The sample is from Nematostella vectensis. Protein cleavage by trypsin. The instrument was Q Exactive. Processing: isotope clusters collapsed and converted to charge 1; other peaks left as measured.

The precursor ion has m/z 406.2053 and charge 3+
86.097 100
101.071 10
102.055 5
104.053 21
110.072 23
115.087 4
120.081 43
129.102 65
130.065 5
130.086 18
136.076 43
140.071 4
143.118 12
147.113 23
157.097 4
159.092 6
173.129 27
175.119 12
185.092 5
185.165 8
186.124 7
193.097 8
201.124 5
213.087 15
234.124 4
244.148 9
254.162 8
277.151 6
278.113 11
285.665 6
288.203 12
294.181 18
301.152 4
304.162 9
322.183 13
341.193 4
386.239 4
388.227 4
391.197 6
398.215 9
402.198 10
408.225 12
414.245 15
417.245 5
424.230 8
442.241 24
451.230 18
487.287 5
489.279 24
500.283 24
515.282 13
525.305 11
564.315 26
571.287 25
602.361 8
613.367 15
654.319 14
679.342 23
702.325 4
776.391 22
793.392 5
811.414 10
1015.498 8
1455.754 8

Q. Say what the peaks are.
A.
- 147.113: y1
- 294.181: y2
- 408.225: y3
- 571.287: y4
- 702.325: y5
- 402.198: b4
- 515.282: b5
- 129.102: y1-H2O
- 130.086: y1-NH3
- 277.151: y2-NH3
- 391.197: y3-NH3
- 487.287: a5
- 301.152: GKD internal
- 86.097: immonium L/I
- 104.053: immonium M
- 120.081: immonium F
- 136.076: immonium Y

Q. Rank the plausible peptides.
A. TGKDIMYNFK (0.99)

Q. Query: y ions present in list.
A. y1, y2, y3, y4 and y5.